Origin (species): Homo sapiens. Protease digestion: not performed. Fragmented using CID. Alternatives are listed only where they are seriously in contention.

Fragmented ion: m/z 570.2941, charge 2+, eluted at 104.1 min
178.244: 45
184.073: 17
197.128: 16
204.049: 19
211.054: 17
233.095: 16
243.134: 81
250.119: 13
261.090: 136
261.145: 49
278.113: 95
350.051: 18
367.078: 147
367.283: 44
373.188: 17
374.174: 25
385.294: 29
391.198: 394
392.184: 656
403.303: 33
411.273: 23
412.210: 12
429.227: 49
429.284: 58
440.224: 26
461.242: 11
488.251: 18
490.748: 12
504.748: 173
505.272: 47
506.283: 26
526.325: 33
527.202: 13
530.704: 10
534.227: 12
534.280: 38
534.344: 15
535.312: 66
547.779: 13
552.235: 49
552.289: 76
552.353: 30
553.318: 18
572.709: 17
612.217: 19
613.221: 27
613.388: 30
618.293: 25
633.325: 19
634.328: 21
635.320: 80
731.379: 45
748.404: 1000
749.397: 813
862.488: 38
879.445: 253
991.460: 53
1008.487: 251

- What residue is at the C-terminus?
  That is leucine or isoleucine (L/I).

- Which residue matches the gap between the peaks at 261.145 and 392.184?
  A gap of 131.039 fits methionine (M), residue mass 131.040.

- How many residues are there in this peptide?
  The peptide is 9 residues long.

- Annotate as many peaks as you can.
  243.134 = y2-H2O, 250.119 = a2, 261.090 = b2-NH3, 261.145 = y2, 278.113 = b2, 373.188 = b3-H2O, 374.174 = b3-NH3, 391.198 = b3, 392.184 = y3, 488.251 = b4, 505.272 = y4, 618.293 = b5-NH3, 634.328 = y5-H2O, 635.320 = b5, 731.379 = b6-NH3, 748.404 = b6, 749.397 = y6, 879.445 = b7, 991.460 = b8-NH3, 1008.487 = b8

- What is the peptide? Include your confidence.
  NYLPFIMEL, confident, 99%

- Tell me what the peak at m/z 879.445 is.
  Peak m/z 879.445 -> b7: the first 7 residues (NYLPFIM), charge 1+.

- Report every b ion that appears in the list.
  b2, b3, b4, b5, b6, b7 and b8.

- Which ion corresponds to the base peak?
  That peak, m/z 748.404, is b6: the first 6 residues (NYLPFI), charge 1+.

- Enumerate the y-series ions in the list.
  y2, y3, y4 and y6.